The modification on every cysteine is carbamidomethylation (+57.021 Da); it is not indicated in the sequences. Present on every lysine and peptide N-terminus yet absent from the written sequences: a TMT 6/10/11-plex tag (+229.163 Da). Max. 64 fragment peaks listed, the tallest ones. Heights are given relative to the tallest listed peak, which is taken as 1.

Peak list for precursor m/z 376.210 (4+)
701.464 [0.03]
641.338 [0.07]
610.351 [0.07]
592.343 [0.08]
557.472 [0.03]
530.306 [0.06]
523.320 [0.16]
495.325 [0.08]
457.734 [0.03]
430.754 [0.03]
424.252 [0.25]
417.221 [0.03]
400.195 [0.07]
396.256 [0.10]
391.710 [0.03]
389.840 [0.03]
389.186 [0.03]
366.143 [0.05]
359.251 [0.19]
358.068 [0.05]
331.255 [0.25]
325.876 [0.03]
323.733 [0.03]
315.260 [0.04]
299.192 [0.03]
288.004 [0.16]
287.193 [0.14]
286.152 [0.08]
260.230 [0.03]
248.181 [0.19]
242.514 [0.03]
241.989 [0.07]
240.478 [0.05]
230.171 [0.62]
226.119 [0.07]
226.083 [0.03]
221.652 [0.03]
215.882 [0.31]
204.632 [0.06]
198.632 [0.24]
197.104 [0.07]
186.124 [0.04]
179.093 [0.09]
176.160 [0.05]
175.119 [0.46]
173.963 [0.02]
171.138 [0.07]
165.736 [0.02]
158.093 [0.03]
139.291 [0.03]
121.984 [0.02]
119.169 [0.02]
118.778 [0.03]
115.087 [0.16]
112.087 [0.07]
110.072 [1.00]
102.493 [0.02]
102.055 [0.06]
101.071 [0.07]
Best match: GHVSHPQINQR, 99%
Elemental formula: C61[13C]4H105N22[15N]O18 | Explained intensity: 56% | Source protein: Transcription factor SOX-6 (SOX6, P35712) | Protein positions: 328-338 | Stretches of unproven order: H5-Q7, N9-Q10
Marked peaks: 175.12 y1 | 417.22 y3 | 530.31 y4 | 287.19 b1 | 424.25 b2 | 523.32 b3 | 610.35 b4 | 158.09 y1-17 | 286.15 y2-17 | 400.20 y3-17 | 641.34 y5-17 | 592.34 b4-18 | 396.26 a2 | 495.33 a3 | 226.12 int. PQ | 101.07 imm Q | 110.07 imm H | 112.09 imm R-17 | 230.17 whole tag

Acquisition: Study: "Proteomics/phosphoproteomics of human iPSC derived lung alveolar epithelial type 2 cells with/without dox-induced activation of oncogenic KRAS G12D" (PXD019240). Organism of origin: Homo sapiens. Sample details: strain: iPSC line with NKX2-1 GFP and SFTPC tdTomato reporters; material: iPSC-derived alveolar epithelial type 2 cells; genotype: doxycycline-inducible KRAS G12D in AAVS1; extract: whole proteome; tmt mix: doxycycline vs vehicle. Enzyme: trypsin. Analysis was carried out on Q Exactive HF-X. Processing: isotope clusters collapsed and converted to charge 1; other peaks left as measured.